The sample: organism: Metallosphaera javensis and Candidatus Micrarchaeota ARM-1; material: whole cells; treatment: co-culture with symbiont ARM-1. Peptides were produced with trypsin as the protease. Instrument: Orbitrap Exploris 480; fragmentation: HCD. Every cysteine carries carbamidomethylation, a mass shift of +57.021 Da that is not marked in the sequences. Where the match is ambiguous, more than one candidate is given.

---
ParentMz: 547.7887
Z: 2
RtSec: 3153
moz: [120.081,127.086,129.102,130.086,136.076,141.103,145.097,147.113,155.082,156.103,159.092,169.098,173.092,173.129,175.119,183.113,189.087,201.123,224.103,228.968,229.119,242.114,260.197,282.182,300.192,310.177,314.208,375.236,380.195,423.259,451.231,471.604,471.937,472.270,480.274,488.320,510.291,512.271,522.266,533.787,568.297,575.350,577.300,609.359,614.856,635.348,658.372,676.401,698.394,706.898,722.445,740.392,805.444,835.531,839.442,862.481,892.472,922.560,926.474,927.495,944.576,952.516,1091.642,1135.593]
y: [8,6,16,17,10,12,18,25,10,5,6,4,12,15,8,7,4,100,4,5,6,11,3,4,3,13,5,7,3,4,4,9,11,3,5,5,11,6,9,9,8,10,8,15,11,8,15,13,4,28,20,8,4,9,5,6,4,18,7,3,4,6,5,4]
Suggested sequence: APWLM(ox)LGYK
ID confidence: firm, 98%
Lower-ranked matches: none found
Molecular formula: C53H79N11O12S; Calculated monoisotopic mass: 1093.5630 Da; Precursor error: -0.2 ppm; Intensity explained: 23%; Cleavages seen: 6 of 8; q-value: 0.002; Measured neutral mass: 1093.563 Da; Residues the ladder does not order: L4-M5, L6-G7
Peaks accounted for: y1-H2O at 129.102, y1-NH3 at 130.086, imm(Y) at 136.076, a2 at 141.103, y1 at 147.113, imm(W) at 159.092, b2 at 169.098, y2 at 310.177, y4 at 480.274, y8++ at 512.271, y6-CH4SO at 676.401, y6 at 740.392, y7-CH4SO at 862.481, y7 at 926.474